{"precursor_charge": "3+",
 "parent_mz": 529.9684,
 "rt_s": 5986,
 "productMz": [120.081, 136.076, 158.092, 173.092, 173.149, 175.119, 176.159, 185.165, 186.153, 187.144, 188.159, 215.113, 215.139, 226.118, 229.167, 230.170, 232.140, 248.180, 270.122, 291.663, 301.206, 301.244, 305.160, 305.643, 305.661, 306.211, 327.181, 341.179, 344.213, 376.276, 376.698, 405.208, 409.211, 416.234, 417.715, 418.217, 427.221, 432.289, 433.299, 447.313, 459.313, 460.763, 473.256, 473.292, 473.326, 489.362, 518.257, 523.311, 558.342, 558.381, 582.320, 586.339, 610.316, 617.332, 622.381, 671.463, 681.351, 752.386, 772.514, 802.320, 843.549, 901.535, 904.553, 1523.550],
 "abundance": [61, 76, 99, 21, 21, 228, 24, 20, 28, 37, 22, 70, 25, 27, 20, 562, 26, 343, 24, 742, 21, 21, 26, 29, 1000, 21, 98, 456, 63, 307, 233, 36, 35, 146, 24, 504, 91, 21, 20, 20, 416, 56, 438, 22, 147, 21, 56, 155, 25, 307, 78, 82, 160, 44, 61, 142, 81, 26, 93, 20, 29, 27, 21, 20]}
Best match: [TMT6plex]-ADGHAATLVM[Oxidation]K[TMT6plex]
Assignment confidence: 99%
Formula: C63[13C]8H120N16[15N]2O20S; Calculated mass: 1586.8856 Da; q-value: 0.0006; Protein match: Conserved oligomeric Golgi complex subunit 7 (COG7, P83436); Location: 33-43; Measured neutral mass: 1586.883 Da
Fragment annotation:
ion	m/z
b4++	305.661
tag ion	230.170
b7-H2O++	418.217
b5++	341.179
b3	473.256
y2-CH4SO	459.313
y3-CH4SO	558.381
y1	376.276
b6++	376.698
b4	610.316
y2	523.311
b2	416.234
y4-CH4SO	671.463
y5-CH4SO	772.514
b7++	427.221
b5	681.351
a4	582.320
y3	622.381
int TL-CO	187.144
y6-CH4SO	843.549
b6	752.386
int TL	215.139
int AT	173.092
b1	301.206

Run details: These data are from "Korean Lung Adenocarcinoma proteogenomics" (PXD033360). Sampled organism(s): Homo sapiens. Digestion protease: trypsin. Data were collected with HCD fragmentation on Q Exactive.